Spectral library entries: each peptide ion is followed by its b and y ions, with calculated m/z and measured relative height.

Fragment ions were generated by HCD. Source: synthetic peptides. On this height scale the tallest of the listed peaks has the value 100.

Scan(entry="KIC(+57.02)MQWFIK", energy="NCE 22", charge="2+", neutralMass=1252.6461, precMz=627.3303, peaks=[(147.1128,49,"y1"),(242.1863,21,"b2"),(260.1969,24,"y2"),(407.2653,7,"y3"),(497.7355,7,"b7²⁺"),(554.2775,7,"b8²⁺"),(563.2828,17,"y8²⁺"),(593.3446,12,"y4"),(661.3160,7,"b5"),(721.4032,8,"y5"),(847.3953,18,"b6"),(852.4437,13,"y6"),(994.4637,36,"b7"),(1012.4743,100,"y7"),(1107.5479,51,"b8"),(1125.5583,62,"y8")])

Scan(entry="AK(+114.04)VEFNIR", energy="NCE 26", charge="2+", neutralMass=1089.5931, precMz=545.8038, peaks=[(175.1190,4,"y1"),(288.2030,3,"y2"),(314.1823,21,"b2"),(402.2459,5,"y3"),(413.2507,13,"b3"),(510.2853,19,"y7²⁺"),(542.2933,3,"b4"),(549.3143,12,"y4"),(678.3569,41,"y5"),(777.4254,100,"y6"),(916.4887,2,"b7")])

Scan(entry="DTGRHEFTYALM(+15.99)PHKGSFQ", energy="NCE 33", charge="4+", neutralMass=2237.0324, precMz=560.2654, peaks=[(147.0764,100,"y1"),(217.0819,8,"b2"),(284.1353,18,"b5²⁺"),(294.1448,10,"y2"),(348.6566,54,"b6²⁺"),(352.1797,4,"y6²⁺"),(400.7061,14,"y7²⁺"),(422.1908,39,"b7²⁺"),(430.2045,10,"b4"),(432.2131,3,"y11³⁺"),(472.7147,36,"b8²⁺"),(474.2238,6,"y8²⁺"),(530.7659,3,"y9²⁺"),(554.2463,34,"b9²⁺"),(566.2933,21,"y5"),(567.2634,26,"b5"),(589.7649,82,"b10²⁺"),(646.3069,14,"b11²⁺"),(647.8161,8,"y11²⁺"),(648.9722,3,"b17³⁺"),(674.6599,3,"y17³⁺"),(696.3060,14,"b6"),(698.3399,7,"y12²⁺"),(703.3522,9,"y6"),(708.3424,1,"y18³⁺"),(719.8246,4,"b12²⁺"),(771.8741,1,"y13²⁺"),(800.4050,32,"y7"),(843.3744,4,"b7"),(944.4221,5,"b8"),(947.4404,2,"y8"),(1060.5244,1,"y9"),(1107.4854,1,"b9"),(1131.5615,1,"y10"),(1178.5225,3,"b10")])

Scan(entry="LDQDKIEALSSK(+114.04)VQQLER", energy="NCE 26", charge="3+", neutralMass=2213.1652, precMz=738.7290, peaks=[(175.1190,21,"y1"),(229.1183,13,"b2"),(304.1616,19,"y2"),(357.1768,7,"b3"),(386.7192,4,"y6²⁺"),(417.2456,20,"y3"),(457.2349,14,"b8²⁺"),(472.2038,9,"b4"),(507.7882,20,"y7²⁺"),(513.7769,9,"b9²⁺"),(545.3042,35,"y4"),(551.3042,33,"y8²⁺"),(557.2930,8,"b10²⁺"),(594.8202,34,"y9²⁺"),(600.2988,8,"b5"),(651.3622,12,"y10²⁺"),(673.3628,100,"y5"),(686.8808,11,"y11²⁺"),(713.3828,21,"b6"),(721.8779,18,"b12²⁺"),(751.4021,11,"y12²⁺"),(771.4121,18,"b13²⁺"),(772.4312,87,"y6"),(807.9441,14,"y13²⁺"),(835.4414,14,"b14²⁺"),(842.4254,20,"b7"),(871.9916,14,"y14²⁺"),(899.4707,9,"b15²⁺"),(913.4625,48,"b8"),(929.5051,17,"y15²⁺"),(956.0128,9,"b16²⁺"),(993.5344,15,"y16²⁺"),(1014.5691,18,"y7"),(1020.5340,14,"b17²⁺"),(1026.5466,58,"b9"),(1051.0479,14,"y17²⁺"),(1101.6011,20,"y8"),(1113.5786,24,"b10"),(1188.6332,24,"y9"),(1200.6107,8,"b11")])

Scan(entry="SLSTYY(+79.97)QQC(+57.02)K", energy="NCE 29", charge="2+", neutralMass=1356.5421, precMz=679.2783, peaks=[(147.1128,8,"y1"),(201.1234,57,"b2"),(288.1554,12,"b3"),(307.1435,15,"y2"),(435.2020,9,"y3"),(485.1805,32,"y6²⁺"),(535.7043,17,"y7²⁺"),(563.2606,14,"y4"),(579.2203,15,"y8²⁺"),(635.7623,2,"y9²⁺"),(806.2903,67,"y5"),(969.3536,72,"y6"),(1070.4012,48,"y7"),(1157.4333,100,"y8")])

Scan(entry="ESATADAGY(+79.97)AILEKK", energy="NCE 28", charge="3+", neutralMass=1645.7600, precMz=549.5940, peaks=[(147.1128,7,"y1"),(217.0819,5,"b2"),(275.2078,16,"y2"),(288.1190,9,"b3"),(404.2504,11,"y3"),(472.7463,2,"y7²⁺"),(501.2570,27,"y8²⁺"),(517.3344,21,"y4"),(536.7756,53,"y9²⁺"),(594.2890,82,"y10²⁺"),(629.8076,100,"y11²⁺"),(630.4185,7,"y5"),(680.3314,56,"y12²⁺"),(701.4556,12,"y6"),(715.8500,23,"y13²⁺"),(759.3660,8,"y14²⁺"),(944.4853,7,"y7"),(1001.5067,20,"y8"),(1072.5438,8,"y9"),(1187.5708,6,"y10")])